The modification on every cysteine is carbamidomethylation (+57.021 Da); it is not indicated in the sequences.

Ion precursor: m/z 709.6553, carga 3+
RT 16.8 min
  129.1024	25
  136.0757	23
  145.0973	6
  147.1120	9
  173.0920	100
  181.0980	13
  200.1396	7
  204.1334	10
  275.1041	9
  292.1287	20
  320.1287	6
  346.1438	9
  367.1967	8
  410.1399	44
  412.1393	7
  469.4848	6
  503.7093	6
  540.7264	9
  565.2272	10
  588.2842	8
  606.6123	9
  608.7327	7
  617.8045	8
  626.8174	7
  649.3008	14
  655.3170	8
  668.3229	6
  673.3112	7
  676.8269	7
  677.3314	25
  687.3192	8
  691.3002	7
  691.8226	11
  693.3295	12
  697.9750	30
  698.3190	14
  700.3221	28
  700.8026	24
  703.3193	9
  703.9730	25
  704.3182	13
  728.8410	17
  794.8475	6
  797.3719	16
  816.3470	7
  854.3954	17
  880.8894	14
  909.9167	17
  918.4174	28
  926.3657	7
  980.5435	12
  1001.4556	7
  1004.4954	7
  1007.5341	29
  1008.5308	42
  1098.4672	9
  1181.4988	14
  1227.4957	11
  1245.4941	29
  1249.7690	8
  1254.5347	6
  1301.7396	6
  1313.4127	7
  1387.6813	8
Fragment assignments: 147.1120 is y1+ +K; 204.1334 is y2+ +G; 367.1967 is y3+ +Y; 693.3295 is y12++; 728.8410 is y13++ +A; 797.3719 is y14++ +H; 854.3954 is y15++ +N; 918.4174 is y16++ +Q; 292.1287 is b2+ +YQ; 880.8894 is b15++; 129.1024 is y1-H2O+; 909.9167 is y16-NH3++; 275.1041 is b2-NH3+; 703.9730 is precursor-NH3+++; 136.0757 is immonium Y
Putative IDs:
- YQQNHAGERPYEGTEYGK 0.90
Calculated mass: 2125.9453 Da
Mass error: -0.6 ppm
Measured neutral mass: 2125.944 Da
Residues whose order the peaks leave open: Y1-Q2, G7-E15

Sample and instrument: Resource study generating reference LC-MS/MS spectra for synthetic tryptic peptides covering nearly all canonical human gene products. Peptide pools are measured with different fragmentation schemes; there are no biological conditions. The sample: run type: standard. Fragmentation used: HCD. Material: synthetic peptides.